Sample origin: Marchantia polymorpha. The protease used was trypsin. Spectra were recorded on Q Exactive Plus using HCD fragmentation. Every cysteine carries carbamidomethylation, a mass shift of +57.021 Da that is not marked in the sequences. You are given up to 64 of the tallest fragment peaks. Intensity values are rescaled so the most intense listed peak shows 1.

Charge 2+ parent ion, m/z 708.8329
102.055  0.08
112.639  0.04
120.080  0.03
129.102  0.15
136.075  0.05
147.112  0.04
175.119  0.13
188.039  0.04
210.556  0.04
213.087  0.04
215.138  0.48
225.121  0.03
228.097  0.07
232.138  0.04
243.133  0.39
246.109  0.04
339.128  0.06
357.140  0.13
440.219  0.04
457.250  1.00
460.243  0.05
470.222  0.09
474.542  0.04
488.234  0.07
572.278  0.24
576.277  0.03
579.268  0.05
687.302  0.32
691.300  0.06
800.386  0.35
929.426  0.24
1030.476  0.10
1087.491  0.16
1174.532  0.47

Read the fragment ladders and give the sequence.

The precursor appears at m/z 708.8329 with charge 2+; its neutral mass is 1415.651 Da.

y series, read from the C-terminus, beginning at water plus a proton (19.018):
y1 175.119: +156.101 = R
y? 457.250: +282.131 = residues not identified by this step
y? 572.278: +115.028 = D
y? 687.302: +115.024 = D
y? 800.386: +113.084 = L/I
y? 929.426: +129.040 = E
y? 1030.476: +101.050 = T
y? 1087.491: +57.015 = G
y? 1174.532: +87.041 = S
From the end of the y ladder to the whole peptide (MH+): 242.13 = a mass that would fit E + L/I, or K + N

Reading from the N-terminal end, the b series starts at a proton (1.007):
b2 243.133: +242.126 = a mass that would fit E + L/I, or K + N
b? 488.234: +245.101 = a mass that would fit M + N

Reading, N- to C-terminus: (242.126 Da)SGTELDD(282.131 Da)R (unresolved stretches are given as masses). Mass does not tell L from I, so L stands for either.

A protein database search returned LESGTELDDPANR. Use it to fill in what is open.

242.126 = LE (calculated 242.127)
282.131 = PAN (calculated 282.133)
The whole peptide comes to 1415.653 Da, against 1415.651 measured.

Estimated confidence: 99%
Peak annotations: 457.25 -> y4, 215.14 -> a2, 1174.53 -> y11, 243.13 -> b2, 800.39 -> y7, 687.30 -> y6, 929.43 -> y8, 572.28 -> y5, 1087.49 -> y10, 175.12 -> y1, 1030.48 -> y9, 470.22 -> b5-H2O, 102.06 -> imm(E), 228.10 -> internal SGT-H2O, 488.23 -> b5, 440.22 -> y4-NH3, 213.09 -> internal DP, 246.11 -> internal SGT, 225.12 -> b2-H2O